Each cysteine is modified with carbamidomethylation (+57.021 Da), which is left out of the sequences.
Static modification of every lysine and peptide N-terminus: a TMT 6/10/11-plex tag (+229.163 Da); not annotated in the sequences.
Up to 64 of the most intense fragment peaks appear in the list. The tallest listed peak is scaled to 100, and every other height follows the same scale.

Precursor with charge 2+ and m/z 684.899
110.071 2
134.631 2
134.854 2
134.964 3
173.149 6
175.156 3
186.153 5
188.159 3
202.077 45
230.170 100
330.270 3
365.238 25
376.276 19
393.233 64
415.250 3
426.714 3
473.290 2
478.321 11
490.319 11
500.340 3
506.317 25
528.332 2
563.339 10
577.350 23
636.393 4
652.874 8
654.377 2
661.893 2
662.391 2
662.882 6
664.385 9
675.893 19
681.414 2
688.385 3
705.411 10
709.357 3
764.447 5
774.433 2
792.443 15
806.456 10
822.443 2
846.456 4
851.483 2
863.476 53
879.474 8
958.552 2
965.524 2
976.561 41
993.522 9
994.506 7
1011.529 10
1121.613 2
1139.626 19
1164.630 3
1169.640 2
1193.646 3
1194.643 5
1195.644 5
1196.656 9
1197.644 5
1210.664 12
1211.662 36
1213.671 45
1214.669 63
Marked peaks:
376.28,y1 +K
490.32,y2 +N
577.35,y3 +S
705.41,y4 +Q
806.46,y5 +T
863.48,y6 +G
976.56,y7 +I
393.23,b1 +Y
506.32,b2 +I
563.34,b3 +G
664.39,b4 +T
792.44,b5 +Q
879.47,b6 +S
993.52,b7 +N
473.29,y2-NH3
688.39,y4-NH3
846.46,y6-NH3
958.55,y7-H2O
774.43,b5-H2O
365.24,a1
478.32,a2
636.39,a4
764.45,a5
851.48,a6
965.52,a7
675.89,precursor-H2O^2
230.17,tag ion
Top hit: YIGTQSNK - very high, 99%
Modifications: only the fixed ones
Theoretical neutral mass: 1367.7815 Da
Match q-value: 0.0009
Precursor neutral mass: 1367.783 Da
Peptide ends: one end was not made by the enzyme
Residues the ladder does not order: none

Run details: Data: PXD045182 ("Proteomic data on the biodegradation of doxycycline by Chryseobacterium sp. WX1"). Sample source (organism): Chryseobacterium sp. P567. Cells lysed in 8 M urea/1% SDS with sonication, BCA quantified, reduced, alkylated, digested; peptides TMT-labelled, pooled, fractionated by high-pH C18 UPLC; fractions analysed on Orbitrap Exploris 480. Digestion enzyme: trypsin. The peptide ions were fragmented by HCD; the mass spectrometer was Orbitrap Exploris 480.